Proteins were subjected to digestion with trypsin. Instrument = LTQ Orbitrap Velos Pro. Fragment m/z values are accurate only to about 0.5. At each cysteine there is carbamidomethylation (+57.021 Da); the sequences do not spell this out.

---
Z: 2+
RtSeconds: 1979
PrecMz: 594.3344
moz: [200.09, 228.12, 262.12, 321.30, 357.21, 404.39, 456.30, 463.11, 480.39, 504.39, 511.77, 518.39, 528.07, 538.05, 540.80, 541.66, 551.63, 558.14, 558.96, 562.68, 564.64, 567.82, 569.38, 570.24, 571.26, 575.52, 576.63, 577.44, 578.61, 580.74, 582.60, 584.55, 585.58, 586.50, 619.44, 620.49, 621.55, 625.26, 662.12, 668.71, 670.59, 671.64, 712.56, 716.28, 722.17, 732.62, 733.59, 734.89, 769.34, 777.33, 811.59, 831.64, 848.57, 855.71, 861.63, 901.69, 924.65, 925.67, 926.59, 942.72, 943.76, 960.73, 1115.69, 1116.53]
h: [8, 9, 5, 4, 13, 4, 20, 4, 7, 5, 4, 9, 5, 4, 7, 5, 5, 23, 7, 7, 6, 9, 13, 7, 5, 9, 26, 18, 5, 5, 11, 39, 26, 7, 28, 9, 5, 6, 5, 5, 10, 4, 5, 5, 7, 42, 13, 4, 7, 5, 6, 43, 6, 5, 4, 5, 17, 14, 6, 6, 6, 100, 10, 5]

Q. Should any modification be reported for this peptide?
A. No reportable modification.

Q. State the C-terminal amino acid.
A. K, lysine.

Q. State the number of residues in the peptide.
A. 11 residues long.

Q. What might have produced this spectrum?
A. NIEVITNASVK (secure, 99%)

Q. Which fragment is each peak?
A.
- y9, 960.73
- y8, 831.64
- y7, 732.62
- y6, 619.44
- b4, 456.30
- b9-H2O, 924.65
- y7 isotope, 733.59
- b5, 569.38
- b3, 357.21
- b6, 670.59
- y6 isotope, 620.49
- b2, 228.12
- y5, 518.39
- a2, 200.09
- b8, 855.71
- b6 isotope, 671.64
- y4, 404.39

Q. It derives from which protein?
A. Dihydrolipoyl dehydrogenase (lpdA, A0AAE2EIN0, Mycoplasma mycoides), residues 357 to 367.

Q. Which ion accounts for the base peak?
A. The peak at m/z 960.73 is y9: the last 9 residues (EVITNASVK), charge 1+.

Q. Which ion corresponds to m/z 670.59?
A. The identity of the m/z 670.59 peak is b6: the first 6 residues (NIEVIT), charge 1+.